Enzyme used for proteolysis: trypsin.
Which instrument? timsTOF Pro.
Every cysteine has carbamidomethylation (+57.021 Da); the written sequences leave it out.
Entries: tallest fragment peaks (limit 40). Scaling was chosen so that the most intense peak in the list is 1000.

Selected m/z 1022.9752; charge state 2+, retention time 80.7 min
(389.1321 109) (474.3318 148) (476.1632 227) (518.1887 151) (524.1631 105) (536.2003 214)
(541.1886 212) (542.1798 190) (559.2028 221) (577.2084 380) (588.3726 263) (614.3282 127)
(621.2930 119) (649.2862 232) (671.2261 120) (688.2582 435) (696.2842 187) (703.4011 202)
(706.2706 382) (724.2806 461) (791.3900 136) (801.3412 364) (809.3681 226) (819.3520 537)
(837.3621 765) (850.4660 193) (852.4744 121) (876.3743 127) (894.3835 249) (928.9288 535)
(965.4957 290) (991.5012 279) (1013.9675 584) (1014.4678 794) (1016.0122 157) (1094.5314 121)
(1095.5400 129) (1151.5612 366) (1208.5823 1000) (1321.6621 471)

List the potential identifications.
STN[+0.9840]GDTFLGGEDFDNTLLK (prob. 95%)

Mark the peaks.
TN[+0.9840]GD internal = 389.1321, y4 = 474.3318, b5 = 476.1632, b6-H2O = 559.2028, b6 = 577.2084, y5 = 588.3726, a7 = 696.2842, y6 = 703.4011, b7-H2O = 706.2706, b7 = 724.2806, a8 = 809.3681, b8-H2O = 819.3520, b8 = 837.3621, y7 = 850.4660, b9-H2O = 876.3743, b9 = 894.3835, y17++ = 928.9288, y8 = 965.4957, prec-H2O++ = 1013.9675, prec-NH3++ = 1014.4678, y9 = 1094.5314, y9 isotope = 1095.5400, y10 = 1151.5612, y11 = 1208.5823, y12 = 1321.6621

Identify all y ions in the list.
y4, y5, y6, y7, y8, y9, y10, y11, y12 and y17.

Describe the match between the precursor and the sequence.
The theoretical m/z is 1022.9709, which gives an error of +4.2 ppm.